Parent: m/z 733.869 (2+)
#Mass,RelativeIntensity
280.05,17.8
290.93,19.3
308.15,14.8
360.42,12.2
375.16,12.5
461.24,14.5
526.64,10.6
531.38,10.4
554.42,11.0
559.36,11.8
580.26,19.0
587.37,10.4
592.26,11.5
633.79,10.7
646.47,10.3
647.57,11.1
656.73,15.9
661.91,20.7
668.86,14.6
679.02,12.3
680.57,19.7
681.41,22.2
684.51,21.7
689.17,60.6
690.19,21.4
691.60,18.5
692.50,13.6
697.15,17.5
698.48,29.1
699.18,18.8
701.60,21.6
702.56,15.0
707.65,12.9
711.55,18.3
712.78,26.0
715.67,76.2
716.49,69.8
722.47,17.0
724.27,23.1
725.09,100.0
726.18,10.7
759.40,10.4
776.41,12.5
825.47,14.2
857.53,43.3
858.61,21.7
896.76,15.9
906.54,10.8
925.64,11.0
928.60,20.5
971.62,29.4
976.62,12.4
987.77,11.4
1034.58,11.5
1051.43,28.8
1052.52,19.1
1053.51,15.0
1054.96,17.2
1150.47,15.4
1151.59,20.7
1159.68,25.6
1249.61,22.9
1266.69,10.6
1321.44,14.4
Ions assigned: y(5)+ (531.38); y(8)+ +PTK (857.53); y(9)+ +N (971.62); y(11)+ +GM (1159.68); y(12)++ +Y (661.91); b(2)+ +[+57.0215]-SY (308.15); b(9)+ (1051.43); b(10)+ +V (1150.47); b(11)+ +V (1249.61); b(5)-H2O+ (592.26); a(2)+ (280.05); prec-H2O++ (725.09); y(8)+ iso1 (858.61); b(9)+ iso1 (1052.52)
Possible sequences:
1) [+57.0215]-SYGMNPTKDVVAK 0.70

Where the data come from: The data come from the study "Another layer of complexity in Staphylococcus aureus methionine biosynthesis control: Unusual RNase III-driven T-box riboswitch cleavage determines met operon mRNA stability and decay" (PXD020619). Material from Staphylococcus aureus subsp. aureus str. Newman was analysed. Sample conditions: strain: Newman; material: cells; medium: chemically defined medium without methionine; treatment: methionine addition after methionine deprivation; dose: 10 mM methionine; time: 60 min after methionine addition; method: Orbitrap Elite, label-free. Peptides were generated by digestion with trypsin. Fragment ions were generated by CID. The fragment scans are low resolution (about ±0.5 m/z).